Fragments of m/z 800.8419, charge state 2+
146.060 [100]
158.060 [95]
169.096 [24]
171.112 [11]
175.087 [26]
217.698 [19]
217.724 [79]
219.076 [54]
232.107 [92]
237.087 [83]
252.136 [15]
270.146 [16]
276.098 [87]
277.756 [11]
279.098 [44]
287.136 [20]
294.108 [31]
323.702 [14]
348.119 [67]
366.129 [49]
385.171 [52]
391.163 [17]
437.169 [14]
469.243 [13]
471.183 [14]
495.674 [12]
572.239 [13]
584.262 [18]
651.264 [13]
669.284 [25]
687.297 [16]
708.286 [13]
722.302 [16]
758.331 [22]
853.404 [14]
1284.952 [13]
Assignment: AM(+15.99)DGYFNLTM(+15.99)SYR [toss-up, 60%]
Neutral mass: 1599.669 Da
What each peak is: b2+ at 219.076 | y4+ at 572.239

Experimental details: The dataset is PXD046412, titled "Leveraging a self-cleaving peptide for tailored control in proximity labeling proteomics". Species sampled: Homo sapiens. The digest was prepared with trypsin. The spectra were recorded on Q Exactive HF. The software merged each recognised isotope cluster into one peak at charge 1.